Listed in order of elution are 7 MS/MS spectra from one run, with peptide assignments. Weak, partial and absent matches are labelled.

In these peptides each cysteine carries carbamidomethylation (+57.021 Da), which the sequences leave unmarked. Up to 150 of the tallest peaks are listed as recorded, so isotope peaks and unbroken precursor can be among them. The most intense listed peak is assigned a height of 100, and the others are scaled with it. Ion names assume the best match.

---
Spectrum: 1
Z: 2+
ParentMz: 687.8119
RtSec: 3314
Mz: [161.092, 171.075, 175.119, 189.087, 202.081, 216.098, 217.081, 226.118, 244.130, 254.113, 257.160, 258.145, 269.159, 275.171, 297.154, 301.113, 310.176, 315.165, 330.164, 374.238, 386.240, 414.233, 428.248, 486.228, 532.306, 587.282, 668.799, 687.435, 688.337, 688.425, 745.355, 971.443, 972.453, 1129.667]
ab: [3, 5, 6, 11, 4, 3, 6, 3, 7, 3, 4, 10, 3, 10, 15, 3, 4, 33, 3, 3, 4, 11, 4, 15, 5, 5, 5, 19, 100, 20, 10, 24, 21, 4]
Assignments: 161.092 is a2 | 171.075 is b2-H2O | 189.087 is b2 | 310.176 is y2 | 486.228 is y8(2+) | 587.282 is y4 | 745.355 is y6 | 971.443 is y8 | 972.453 is y8+i
First choice: STTNPESAYNYK (strong)
Elemental formula: C59H87N15O23 | Order not fixed by the main ion series: S1-T2, T3-N4, P5-E6, S7-A8, Y9-N10, Y11-K12

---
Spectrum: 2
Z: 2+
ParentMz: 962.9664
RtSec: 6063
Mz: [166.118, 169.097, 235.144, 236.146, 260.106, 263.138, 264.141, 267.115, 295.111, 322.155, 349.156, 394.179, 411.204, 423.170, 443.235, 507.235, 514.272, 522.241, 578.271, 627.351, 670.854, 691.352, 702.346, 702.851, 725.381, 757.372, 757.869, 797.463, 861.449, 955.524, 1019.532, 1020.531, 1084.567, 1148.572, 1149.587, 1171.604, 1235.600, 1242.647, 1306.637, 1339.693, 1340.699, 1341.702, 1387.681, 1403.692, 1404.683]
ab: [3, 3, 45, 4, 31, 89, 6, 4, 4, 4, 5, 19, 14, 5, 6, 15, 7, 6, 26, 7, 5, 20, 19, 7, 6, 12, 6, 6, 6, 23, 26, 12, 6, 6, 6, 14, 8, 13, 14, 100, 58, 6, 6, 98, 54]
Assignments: 169.097 is internal PA | 235.144 is a2 | 236.146 is a2+i | 260.106 is internal MQ | 263.138 is b2 | 264.141 is b2+i | 267.115 is internal YM-CO | 295.111 is internal YM | 322.155 is y2 | 394.179 is b3 | 423.170 is internal YMQ | 443.235 is y5-CH4SO | 507.235 is y5 | 514.272 is y6-CH4SO | 522.241 is b4 | 578.271 is y6 | 691.352 is y7 | 702.346 is y15(2+) | 702.851 is y15(2+)+i | 757.372 is y16-H2O(2+) | 757.869 is y16-H2O(2+)+i | 797.463 is y9-CH4SO | 861.449 is y9 | 1019.532 is y11 | 1020.531 is y11+i | 1084.567 is y12-CH4SO | 1148.572 is y12 | 1171.604 is y13-CH4SO | 1235.600 is y13 | 1242.647 is y14-CH4SO | 1306.637 is y14 | 1339.693 is y15-CH4SO | 1340.699 is y15-CH4SO+i | 1341.702 is y15-CH4SO+2i | 1403.692 is y15 | 1404.683 is y15+i
First choice: VYMQPASEGTGIIAGGAM(+15.99)R (very strong)
Elemental formula: C81H133N23O27S2 | Order not fixed by the main ion series: V1-Y2, G9-T10, G11-I12, G15-A17, M18-R19

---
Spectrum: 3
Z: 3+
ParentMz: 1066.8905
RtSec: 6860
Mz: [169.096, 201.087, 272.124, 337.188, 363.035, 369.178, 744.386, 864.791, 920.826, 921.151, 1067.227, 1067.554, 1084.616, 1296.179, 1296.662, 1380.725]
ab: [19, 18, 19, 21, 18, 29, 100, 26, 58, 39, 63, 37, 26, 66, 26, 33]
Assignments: 169.096 is internal AP | 201.087 is b2 | 272.124 is b3 | 337.188 is internal APAP | 369.178 is b4 | 744.386 is y8 | 1084.616 is y11 | 1296.179 is y27(2+)
First choice: AEAPAPAPSESKPAAPAAASVQDIKVPDIGSAGK (weak)

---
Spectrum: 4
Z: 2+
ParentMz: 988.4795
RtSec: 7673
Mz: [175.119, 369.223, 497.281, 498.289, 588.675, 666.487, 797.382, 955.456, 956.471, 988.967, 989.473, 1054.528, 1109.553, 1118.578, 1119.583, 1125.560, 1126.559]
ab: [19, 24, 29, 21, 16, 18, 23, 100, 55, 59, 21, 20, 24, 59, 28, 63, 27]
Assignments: 175.119 is y1 | 369.223 is y3 | 497.281 is y4 | 955.456 is y9 | 1054.528 is y10 | 1125.560 is y11 | 1126.559 is y11+i
First choice: ELGM(+15.99)GSFLAVAQGSDQPPR (strong)
Elemental formula: C84H134N24O29S | Order not fixed by the main ion series: E1-L8, A11-D15

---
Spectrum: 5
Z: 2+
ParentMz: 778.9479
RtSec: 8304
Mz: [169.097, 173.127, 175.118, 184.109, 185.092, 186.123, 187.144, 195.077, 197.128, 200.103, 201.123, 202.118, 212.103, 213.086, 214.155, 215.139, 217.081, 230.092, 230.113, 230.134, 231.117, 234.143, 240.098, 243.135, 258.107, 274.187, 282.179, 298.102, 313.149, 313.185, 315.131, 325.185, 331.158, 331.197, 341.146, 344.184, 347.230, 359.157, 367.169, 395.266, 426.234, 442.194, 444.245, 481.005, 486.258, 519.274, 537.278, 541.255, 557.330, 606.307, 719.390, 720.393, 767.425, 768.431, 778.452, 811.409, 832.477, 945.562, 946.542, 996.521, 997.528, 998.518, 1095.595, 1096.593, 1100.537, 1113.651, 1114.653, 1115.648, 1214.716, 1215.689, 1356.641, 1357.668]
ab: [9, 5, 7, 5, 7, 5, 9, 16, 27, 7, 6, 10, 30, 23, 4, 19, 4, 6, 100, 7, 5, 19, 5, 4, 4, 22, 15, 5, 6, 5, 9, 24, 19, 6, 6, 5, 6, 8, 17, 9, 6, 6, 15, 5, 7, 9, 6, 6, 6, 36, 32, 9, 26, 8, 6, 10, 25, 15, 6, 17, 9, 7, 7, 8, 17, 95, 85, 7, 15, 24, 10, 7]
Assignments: 187.144 is a2 | 197.128 is b2-H2O | 215.139 is b2 | 234.143 is y2 | 282.179 is internal PAL | 313.149 is internal TQT-H2O | 325.185 is b3-H2O | 331.158 is internal TQT | 347.230 is y3 | 395.266 is internal PALL | 426.234 is b4-H2O | 444.245 is b4 | 519.274 is y5 | 557.330 is y11(2+) | 606.307 is y6 | 719.390 is y7 | 720.393 is y7+i | 832.477 is y8 | 945.562 is y9 | 1113.651 is y11 | 1114.653 is y11+i | 1115.648 is y11+2i
First choice: LTQTPALLLSGDISK (very strong)
Elemental formula: C69H121N17O23 | Order not fixed by the main ion series: L1-T2, Q3-T4, P5-A6, G11-D12, S14-K15

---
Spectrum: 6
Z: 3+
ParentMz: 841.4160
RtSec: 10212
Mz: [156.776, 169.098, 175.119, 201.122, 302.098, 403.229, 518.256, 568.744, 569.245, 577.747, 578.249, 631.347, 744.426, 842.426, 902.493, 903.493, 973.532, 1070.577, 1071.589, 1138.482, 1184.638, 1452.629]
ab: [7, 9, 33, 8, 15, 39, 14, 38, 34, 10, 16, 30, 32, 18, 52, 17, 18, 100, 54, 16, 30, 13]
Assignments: 169.098 is internal PA | 175.119 is y1 | 302.098 is internal ADD | 403.229 is y3 | 518.256 is y4 | 568.744 is b12-H2O(2+) | 569.245 is b12-H2O(2+)+i | 577.747 is b12(2+) | 578.249 is b6-H2O | 631.347 is y5 | 744.426 is y6 | 902.493 is y8 | 903.493 is y8+i | 973.532 is y9 | 1070.577 is y10 | 1071.589 is y10+i | 1184.638 is y11 | 1452.629 is b15
First choice: QMGAAHASVADDLANPASAILDIDR (strong)
Elemental formula: C105H172N32O38S | Order not fixed by the main ion series: Q1-D12, L13-A14, S18-A19, I23-D24

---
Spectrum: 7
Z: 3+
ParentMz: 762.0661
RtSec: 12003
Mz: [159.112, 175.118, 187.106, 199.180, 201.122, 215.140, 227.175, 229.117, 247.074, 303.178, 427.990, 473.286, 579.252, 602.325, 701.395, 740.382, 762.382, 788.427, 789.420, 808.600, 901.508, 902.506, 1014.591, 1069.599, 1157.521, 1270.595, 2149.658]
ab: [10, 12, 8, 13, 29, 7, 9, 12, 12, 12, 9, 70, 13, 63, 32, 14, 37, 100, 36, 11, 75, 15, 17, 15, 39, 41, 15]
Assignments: 159.112 is internal SV-CO | 187.106 is internal SV | 199.180 is internal LL-CO | 201.122 is internal LS | 227.175 is internal LL | 229.117 is internal DL | 247.074 is b2 | 303.178 is y2 | 473.286 is y4 | 602.325 is y5 | 701.395 is y6 | 788.427 is y7 | 901.508 is y8 | 902.506 is y8+i | 1014.591 is y9 | 1157.521 is b11 | 1270.595 is b12
First choice: MDLGPASQEVELLLSVEGIRQ (strong)
Elemental formula: C98H166N26O34S | Order not fixed by the main ion series: M1-D2, L3-E11, G18-I19, R20-Q21

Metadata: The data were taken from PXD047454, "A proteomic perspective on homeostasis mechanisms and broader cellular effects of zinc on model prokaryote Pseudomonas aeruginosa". The specimen is from Pseudomonas aeruginosa PAO1. Recorded for this sample: material: cells; medium: M9 minimal medium; time: 16 h (mid-log phase). Proteolytic enzyme: trypsin. Acquired on Q Exactive.